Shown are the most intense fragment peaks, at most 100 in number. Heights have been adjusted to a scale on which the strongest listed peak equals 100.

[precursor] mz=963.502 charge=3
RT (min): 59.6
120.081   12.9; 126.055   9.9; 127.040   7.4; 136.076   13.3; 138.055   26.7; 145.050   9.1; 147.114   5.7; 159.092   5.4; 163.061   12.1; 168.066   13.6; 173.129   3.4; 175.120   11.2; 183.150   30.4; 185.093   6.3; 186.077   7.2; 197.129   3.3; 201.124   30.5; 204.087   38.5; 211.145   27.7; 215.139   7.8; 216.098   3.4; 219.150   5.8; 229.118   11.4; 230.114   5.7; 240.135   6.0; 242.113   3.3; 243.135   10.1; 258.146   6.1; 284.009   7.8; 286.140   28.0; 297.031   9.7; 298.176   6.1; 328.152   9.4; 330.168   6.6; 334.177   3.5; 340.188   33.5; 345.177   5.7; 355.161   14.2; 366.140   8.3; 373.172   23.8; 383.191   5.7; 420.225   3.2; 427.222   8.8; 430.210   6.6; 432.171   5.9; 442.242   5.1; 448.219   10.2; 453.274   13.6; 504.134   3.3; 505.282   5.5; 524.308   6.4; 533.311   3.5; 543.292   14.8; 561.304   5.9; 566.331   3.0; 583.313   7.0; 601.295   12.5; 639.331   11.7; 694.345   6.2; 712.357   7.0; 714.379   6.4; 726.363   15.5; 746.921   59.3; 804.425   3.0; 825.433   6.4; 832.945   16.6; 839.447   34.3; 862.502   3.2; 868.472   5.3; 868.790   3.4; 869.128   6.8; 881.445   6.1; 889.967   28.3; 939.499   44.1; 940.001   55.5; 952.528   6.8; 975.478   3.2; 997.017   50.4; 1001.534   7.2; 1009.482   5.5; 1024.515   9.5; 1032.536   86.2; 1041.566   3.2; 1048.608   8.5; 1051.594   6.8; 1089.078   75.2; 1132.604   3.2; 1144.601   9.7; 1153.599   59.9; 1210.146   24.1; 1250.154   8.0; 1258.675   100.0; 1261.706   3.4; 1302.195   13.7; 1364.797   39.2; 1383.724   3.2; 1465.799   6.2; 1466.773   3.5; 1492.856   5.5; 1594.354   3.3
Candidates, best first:
1. GDLSPLELADVNGDGLRDVLLSFVMSR (confidence 0.99)
Backbone bonds with an ion: 18 of 26
Protein match: Protein FAM234B (FAM234B, A2RU67)
Residues: 146-172
Protein's organism: Homo sapiens
Peak identities:
175.120 → y1+
639.331 → y5+
726.363 → y6+
839.447 → y7+
420.225 → y7++
952.528 → y8+
1051.594 → y9+
1492.856 → y13+
746.921 → y13++
804.425 → y14++
832.945 → y15++
889.967 → y16++
939.499 → y17++
997.017 → y18++
1032.536 → y19++
1089.078 → y20++
1153.599 → y21++
1210.146 → y22++
1258.675 → y23++
1302.195 → y24++
286.140 → b3+
373.172 → b4+
583.313 → b6+
712.357 → b7+
825.433 → b8+
881.445 → y16-NH3++
1144.601 → y21-H2O++
1250.154 → y23-NH3++
355.161 → b4-H2O+
694.345 → b7-H2O+
258.146 → a3+
345.177 → a4+
173.129 → internal LS-CO
183.150 → internal PL-CO
185.093 → internal SP
201.124 → internal LS
211.145 → internal PL
215.139 → internal LE-CO
229.118 → internal DL
243.135 → internal LE
298.176 → internal LSP
334.177 → internal SFV
340.188 → internal PLE
427.222 → internal SPLE
442.242 → internal DGLR
453.274 → internal PLEL
524.308 → internal PLELA
120.081 → immonium F
940.001 → y17++ iso1

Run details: The sample is from Homo sapiens. Fragmentation mode: HCD.